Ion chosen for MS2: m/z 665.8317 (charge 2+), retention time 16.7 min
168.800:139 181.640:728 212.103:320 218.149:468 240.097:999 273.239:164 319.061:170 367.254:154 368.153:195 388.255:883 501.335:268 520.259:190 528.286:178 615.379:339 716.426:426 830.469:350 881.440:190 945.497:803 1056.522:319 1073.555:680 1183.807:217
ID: EQQDNTNIGLAK (99%)
Modified residues: none; Formula: C54H91N17O22; Calculated monoisotopic mass: 1329.6525 Da; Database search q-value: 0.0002; From protein: Periplasmic acid trehalase ATH1 (ATH1, P48016); Protein positions: 420-431; Taxon: Saccharomyces cerevisiae; Stretches of unproven order: E1-Q2, G9-L10, A11-K12
Fragment ions:
- 218.149: y2
- 240.097: b2-H2O
- 368.153: b3-H2O
- 388.255: y4
- 501.335: y5
- 615.379: y6
- 716.426: y7
- 830.469: y8
- 945.497: y9
- 1056.522: y10-NH3
- 1073.555: y10

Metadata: Origin (species): Saccharomyces cerevisiae. Sample details: strain: BY4741; material: isolated vacuoles; genotype: wild type; time: stationary phase. Proteolysis: trypsin. Spectra were recorded on Orbitrap Eclipse using HCD fragmentation.